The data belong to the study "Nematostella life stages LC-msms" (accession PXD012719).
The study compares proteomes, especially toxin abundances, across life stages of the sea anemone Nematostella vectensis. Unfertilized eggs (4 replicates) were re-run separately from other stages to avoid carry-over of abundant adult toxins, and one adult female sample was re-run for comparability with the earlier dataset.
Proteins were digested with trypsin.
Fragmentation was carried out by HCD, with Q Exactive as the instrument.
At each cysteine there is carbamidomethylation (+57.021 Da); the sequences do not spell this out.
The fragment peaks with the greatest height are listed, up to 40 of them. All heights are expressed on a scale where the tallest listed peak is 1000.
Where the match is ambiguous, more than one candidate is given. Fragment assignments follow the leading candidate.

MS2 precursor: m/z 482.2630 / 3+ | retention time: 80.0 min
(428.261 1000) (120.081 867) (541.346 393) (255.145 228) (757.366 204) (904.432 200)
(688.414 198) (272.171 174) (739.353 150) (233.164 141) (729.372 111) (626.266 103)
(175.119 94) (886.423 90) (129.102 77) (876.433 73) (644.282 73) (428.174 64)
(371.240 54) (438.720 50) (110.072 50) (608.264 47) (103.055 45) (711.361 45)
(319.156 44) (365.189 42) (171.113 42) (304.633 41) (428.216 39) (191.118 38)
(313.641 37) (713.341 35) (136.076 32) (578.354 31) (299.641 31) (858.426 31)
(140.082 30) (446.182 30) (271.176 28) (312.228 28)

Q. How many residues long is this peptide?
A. The peptide has 12 residues.

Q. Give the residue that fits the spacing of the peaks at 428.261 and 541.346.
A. Gap of 113.085 observed, consistent with residue mass 113.084 for leucine or isoleucine (L/I).

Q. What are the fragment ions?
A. 428.261 -> y4; 120.081 -> imm(F); 541.346 -> y5; 255.145 -> y2-17; 757.366 -> b6; 904.432 -> b7; 688.414 -> y6; 272.171 -> y2; 739.353 -> b6-18; 729.372 -> a6; 626.266 -> b5-18; 175.119 -> y1; 886.423 -> b7-18; 644.282 -> b5; 428.174 -> b3-18; 371.240 -> y3; 171.113 -> int LG; 313.641 -> b5-18^2+; 578.354 -> y10^2+; 446.182 -> b3; 271.176 -> y5^2+

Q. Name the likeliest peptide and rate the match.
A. ECRPTLFLGVPR
Estimated confidence: 99%

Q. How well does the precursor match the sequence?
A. Compared with the calculated m/z (482.2625), the error amounts to +1.0 ppm.

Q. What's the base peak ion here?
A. At m/z 428.261: y4, corresponding to the last 4 residues (GVPR), charge 1+.

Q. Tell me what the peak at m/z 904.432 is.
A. The peak at m/z 904.432 is b7: the first 7 residues (ECRPTLF), charge 1+.